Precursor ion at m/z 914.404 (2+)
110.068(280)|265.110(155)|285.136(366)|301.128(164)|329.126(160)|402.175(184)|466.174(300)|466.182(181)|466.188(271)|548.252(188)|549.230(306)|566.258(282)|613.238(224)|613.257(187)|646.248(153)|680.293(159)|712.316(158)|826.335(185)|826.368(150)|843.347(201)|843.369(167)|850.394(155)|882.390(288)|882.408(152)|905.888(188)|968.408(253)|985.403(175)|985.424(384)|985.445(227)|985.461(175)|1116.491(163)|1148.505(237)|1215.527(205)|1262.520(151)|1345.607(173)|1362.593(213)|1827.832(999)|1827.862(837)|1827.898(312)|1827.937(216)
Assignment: (pyro)-QPDKNNYAAMVFHYM(ox) 99%
Mods: cyclisation to pyroglutamate on the N-terminus and oxidation on M15; Calculated mass: 1826.7756 Da; Bonds covered: 8 of 14; Source protein: Voltage-gated hydrogen channel 1 (HVCN1, Q96D96); Residues: 128-142; Neutral mass: 1826.793 Da; Stretches of unproven order: Q1-N5, Y14-M15
Matched peaks:
mz,ion
285.136,internal FH
301.128,internal HY
329.126,y2
402.175,y3-CH4SO
466.174,y3
548.252,b5-H2O
549.230,b5-NH3
566.258,b5
613.238,y4
680.293,b6
712.316,y5
826.335,b7-NH3
843.347,y6
843.369,b7
850.394,y14-NH3++
882.390,parent-CH4SO++
905.888,parent-NH3++
968.408,b9-NH3
985.424,y8
985.445,b9
1116.491,b10
1148.505,y9
1215.527,b11
1262.520,y10
1345.607,b12-NH3
1362.593,b12

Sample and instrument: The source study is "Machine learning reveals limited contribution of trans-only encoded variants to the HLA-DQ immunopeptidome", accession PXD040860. The analysed material came from Homo sapiens. Experimental condition: run type: fraction series; strain: IHW09013; material: HLA-homozygous B lymphoblastoid cells; medium: RPMI with 15% fetal bovine serum and sodium pyruvate; extract: HLA-DQ-bound peptides (SPVL3 antibody affinity eluate); fraction: RP-HPLC fraction 26. Digestion: none; peptides measured without protease treatment. Instrument | TripleTOF 5600.